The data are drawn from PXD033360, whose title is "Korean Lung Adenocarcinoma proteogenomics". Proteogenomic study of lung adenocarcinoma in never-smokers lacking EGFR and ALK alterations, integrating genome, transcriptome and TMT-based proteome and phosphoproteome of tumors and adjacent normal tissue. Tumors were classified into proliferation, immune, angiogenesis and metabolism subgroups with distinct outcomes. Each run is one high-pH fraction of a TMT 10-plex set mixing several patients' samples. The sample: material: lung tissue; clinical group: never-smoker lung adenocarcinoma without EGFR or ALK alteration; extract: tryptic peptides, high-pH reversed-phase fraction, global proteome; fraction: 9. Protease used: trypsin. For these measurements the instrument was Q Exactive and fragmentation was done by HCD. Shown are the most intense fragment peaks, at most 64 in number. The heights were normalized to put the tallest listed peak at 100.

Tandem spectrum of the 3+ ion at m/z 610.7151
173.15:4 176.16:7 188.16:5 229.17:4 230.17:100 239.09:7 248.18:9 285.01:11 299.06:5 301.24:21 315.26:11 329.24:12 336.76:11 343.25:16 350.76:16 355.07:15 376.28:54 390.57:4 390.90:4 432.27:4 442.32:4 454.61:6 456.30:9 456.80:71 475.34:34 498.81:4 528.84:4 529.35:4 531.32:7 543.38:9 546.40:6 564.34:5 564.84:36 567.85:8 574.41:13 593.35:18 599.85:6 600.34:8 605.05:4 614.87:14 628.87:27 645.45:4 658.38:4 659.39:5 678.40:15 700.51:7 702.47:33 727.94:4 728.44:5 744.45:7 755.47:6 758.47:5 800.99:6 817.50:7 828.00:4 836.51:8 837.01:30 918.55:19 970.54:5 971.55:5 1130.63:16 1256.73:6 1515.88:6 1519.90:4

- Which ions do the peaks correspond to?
  - whole tag, 230.17
- a1, 315.26
- b1, 343.25
- b2(2+), 350.76
- y1, 376.28
- b4(2+), 456.80
- y2, 475.34
- b5-17(2+), 498.81
- b6(2+), 564.84
- y3, 574.41
- b7(2+), 593.35
- b8(2+), 628.87
- y4, 645.45
- b9(2+), 678.40
- b2, 700.51
- y5, 702.47
- b10(2+), 727.94
- b10(2+) iso1, 728.44
- y10(2+), 744.45
- y6, 817.50
- y7, 918.55
- y9, 1130.63
- b8, 1256.73

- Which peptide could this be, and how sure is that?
  [TMT6plex]-IK[TMT6plex]PDTN[Deamidated]GAVVK[TMT6plex]
Estimated confidence: 0.99

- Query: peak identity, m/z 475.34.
  The ion y2 gives the peak at m/z 475.34; it corresponds to the last 2 residues (VK), charge 1+.

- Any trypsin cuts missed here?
  The peptide contains none.

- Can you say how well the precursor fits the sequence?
  Theory gives m/z 610.7150; the error is then +0.2 ppm.